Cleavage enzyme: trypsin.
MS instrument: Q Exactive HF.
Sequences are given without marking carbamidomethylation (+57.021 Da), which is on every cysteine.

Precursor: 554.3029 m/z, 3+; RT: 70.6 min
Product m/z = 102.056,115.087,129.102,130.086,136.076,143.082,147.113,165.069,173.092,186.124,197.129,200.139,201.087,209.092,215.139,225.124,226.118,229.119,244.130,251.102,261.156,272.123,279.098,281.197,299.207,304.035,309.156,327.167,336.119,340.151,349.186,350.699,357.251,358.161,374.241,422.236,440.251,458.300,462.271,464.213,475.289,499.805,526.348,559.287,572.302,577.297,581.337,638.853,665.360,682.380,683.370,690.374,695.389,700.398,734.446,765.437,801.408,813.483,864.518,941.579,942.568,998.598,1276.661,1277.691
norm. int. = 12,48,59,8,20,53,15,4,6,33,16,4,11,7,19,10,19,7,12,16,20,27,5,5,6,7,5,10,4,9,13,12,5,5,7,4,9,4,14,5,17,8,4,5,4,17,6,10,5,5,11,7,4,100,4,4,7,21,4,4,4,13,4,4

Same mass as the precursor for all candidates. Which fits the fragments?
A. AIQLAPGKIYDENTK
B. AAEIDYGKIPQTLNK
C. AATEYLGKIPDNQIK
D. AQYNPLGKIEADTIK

Choice B, AAEIDYGKIPQTLNK. Ion types: b and y; matched: 1 for A, 15 for B, 3 for C and 1 for D.

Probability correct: 0.99
What each peak is:
700.398	y6
129.102	y1-18
143.082	b2
115.087	a2
186.124	internal GK
272.123	b3
813.483	y7
136.076	immonium Y
261.156	y2
226.118	internal PQ
215.139	internal TL
475.289	y4
251.102	internal DY-28
197.129	internal TL-18
147.113	y1
462.271	internal YGKI
998.598	y9
349.186	internal YGK
102.056	immonium E
244.130	a3
350.699	y6^2
683.370	y6-17
201.087	internal AE
638.853	y11^2
327.167	internal PQT
440.251	internal IPQT
340.151	internal EID-18
499.805	y9^2
130.086	y1-17
374.241	y3
229.119	internal ID
581.337	y10^2
299.207	internal GKI
173.092	internal AE-28
682.380	y6-18
279.098	internal DY
309.156	internal PQT-18
464.213	internal DYGK
358.161	internal EID
336.119	internal DYG
695.389	y12^2
941.579	y8